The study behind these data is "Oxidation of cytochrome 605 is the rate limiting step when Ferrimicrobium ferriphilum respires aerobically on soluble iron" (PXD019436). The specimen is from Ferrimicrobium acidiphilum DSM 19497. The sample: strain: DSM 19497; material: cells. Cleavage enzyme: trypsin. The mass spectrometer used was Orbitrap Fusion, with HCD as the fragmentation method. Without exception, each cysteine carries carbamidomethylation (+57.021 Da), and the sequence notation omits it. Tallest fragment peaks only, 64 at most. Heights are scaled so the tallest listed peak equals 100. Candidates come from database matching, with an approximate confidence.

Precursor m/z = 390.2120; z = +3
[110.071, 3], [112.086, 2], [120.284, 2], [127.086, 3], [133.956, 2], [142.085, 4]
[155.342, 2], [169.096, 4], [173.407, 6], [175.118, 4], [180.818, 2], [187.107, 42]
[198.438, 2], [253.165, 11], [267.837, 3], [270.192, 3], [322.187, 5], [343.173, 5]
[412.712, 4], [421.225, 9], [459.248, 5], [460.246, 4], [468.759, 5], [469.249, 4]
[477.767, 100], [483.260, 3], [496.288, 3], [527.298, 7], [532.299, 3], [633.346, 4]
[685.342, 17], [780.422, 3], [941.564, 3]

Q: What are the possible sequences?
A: DVLRPEHFR [secure]

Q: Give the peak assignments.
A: 110.071 is imm H, 112.086 is imm R-NH3, 175.118 is y(1), 187.107 is a(2), 270.192 is int LR, 322.187 is y(2), 343.173 is y(5)++, 412.712 is y(6)-NH3++, 421.225 is y(6)++, 459.248 is y(3), 468.759 is y(7)-H2O++, 469.249 is y(7)-NH3++, 477.767 is y(7)++, 496.288 is int LRPE, 527.298 is y(8)++, 685.342 is y(5)

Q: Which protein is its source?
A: Adenosylhomocysteinase (ahcY, A0A0D8FXT6), residues 274 to 282.

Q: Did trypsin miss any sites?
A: None were missed.

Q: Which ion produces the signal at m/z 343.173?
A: The peak at m/z 343.173 belongs to y(5)++, i.e. the last 5 residues (PEHFR), charge 2+.